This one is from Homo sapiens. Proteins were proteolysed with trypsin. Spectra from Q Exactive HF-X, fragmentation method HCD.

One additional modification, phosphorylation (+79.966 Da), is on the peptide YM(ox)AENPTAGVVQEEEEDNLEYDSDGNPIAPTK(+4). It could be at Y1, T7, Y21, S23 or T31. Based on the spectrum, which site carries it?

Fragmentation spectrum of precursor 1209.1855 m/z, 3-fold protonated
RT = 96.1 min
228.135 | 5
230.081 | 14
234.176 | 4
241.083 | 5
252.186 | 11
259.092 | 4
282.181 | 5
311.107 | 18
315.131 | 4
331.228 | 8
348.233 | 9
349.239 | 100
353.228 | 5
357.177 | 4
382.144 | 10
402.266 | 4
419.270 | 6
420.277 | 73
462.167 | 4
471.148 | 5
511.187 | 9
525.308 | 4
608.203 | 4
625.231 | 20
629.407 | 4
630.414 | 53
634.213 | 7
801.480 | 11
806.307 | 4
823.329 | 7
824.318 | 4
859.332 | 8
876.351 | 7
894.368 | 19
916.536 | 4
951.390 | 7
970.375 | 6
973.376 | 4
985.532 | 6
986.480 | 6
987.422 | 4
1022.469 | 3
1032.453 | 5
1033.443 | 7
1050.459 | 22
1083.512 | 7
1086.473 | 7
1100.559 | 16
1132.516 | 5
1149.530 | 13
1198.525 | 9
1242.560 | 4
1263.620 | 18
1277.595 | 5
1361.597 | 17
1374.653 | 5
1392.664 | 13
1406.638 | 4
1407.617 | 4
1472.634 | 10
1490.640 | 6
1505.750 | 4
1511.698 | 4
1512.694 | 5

y10 at 1083.512 and y11 at 1198.525 can be explained by S23 but not by Y21. S23 fits y3 at 349.239, y4 at 420.277 and y6 at 630.414; the alternative, T31, fails to. Ion(s) b8 at 894.368, b10 at 1050.459 and y12 at 1361.597: match for S23, no match for T7. site: S23 | peptide: YM(ox)AENPTAGVVQEEEEDNLEYDS(ph)DGNPIAPTK(+4).

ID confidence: very strong, 99%
Peak assignments: 228.135: internal-VQ, 234.176: y2-H2O, 241.083: internal-EE-H2O, 252.186: y2, 259.092: internal-EE, 282.181: internal-PIA, 311.107: b2, 315.131: internal-AEN, 331.228: y3-H2O, 349.239: y3, 357.177: internal-VQE, 382.144: b3, 402.266: y4-H2O, 420.277: y4, 462.167: internal-M(ox)AEN, 511.187: b4, 525.308: internal-PTAGVV, 608.203: b5-NH3, 625.231: b5, 630.414: y6, 801.480: y8, 806.307: b7-NH3, 823.329: b7, 876.351: b8-H2O, 894.368: b8, 951.390: b9, 985.532: y10-H3PO4, 1022.469: a10, 1032.453: b10-H2O, 1050.459: b10, 1083.512: y10, 1100.559: y11-H3PO4, 1149.530: b11, 1198.525: y11, 1263.620: y12-H3PO4, 1277.595: b12, 1361.597: y12, 1392.664: y13-H3PO4, 1406.638: b13, 1472.634: y13-H2O, 1490.640: y13, 1505.750: y14-H3PO4